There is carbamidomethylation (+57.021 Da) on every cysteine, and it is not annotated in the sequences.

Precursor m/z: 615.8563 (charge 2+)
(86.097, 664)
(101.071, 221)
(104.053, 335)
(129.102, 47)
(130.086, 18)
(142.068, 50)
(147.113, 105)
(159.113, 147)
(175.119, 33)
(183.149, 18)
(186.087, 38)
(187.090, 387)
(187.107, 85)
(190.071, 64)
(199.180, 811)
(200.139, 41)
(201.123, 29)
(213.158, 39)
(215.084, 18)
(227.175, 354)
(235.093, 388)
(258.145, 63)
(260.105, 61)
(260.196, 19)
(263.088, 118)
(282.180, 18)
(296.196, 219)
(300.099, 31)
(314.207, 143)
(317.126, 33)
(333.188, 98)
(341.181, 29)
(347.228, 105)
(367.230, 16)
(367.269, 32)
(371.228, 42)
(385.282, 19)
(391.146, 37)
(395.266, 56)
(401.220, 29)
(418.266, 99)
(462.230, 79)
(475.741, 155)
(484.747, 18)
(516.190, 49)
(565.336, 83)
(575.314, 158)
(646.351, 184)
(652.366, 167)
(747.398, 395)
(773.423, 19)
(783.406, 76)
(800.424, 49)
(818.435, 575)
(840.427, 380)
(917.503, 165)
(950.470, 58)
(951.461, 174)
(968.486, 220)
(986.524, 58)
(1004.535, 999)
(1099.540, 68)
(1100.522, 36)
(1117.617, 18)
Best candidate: LISVATALETGR, very high, 99%
PTMs: none; Mass error: +0.1 ppm; Explained intensity: 58%; Backbone bonds with an ion: 10 of 11; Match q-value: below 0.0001; Organism: Nezara viridula; Measured neutral mass: 1229.698 Da
Fragment annotation:
- y1, 175.119
- y3, 333.188
- y4, 462.230
- y5, 575.314
- y6, 646.351
- y7, 747.398
- y8, 818.435
- y9, 917.503
- y10, 1004.535
- y11, 1117.617
- b2, 227.175
- b3, 314.207
- y8-H2O, 800.424
- y10-H2O, 986.524
- b3-H2O, 296.196
- b4-H2O, 395.266
- a2, 199.180
- SV-CO internal, 159.113
- SV internal, 187.107
- IS internal, 201.123
- SVA internal, 258.145
- ISVA internal, 371.228
- Imm-L/I, 86.097
Another precursor seems to contribute: MMQGMSFASLK [z=2] - y1 147.113, y2 260.196, b2 263.088, y3 347.228, b3 391.146, y4 418.266, y5 565.336, y6 652.366, y7 783.406, y8 840.427, y9 968.486

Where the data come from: Source species: Nezara viridula. The sample: material: salivary glands; sex and stage: mature female; extract: soluble protein extract, trypsin digest. Enzymatic digestion was performed using trypsin. Acquisition instrument: Q Exactive Plus.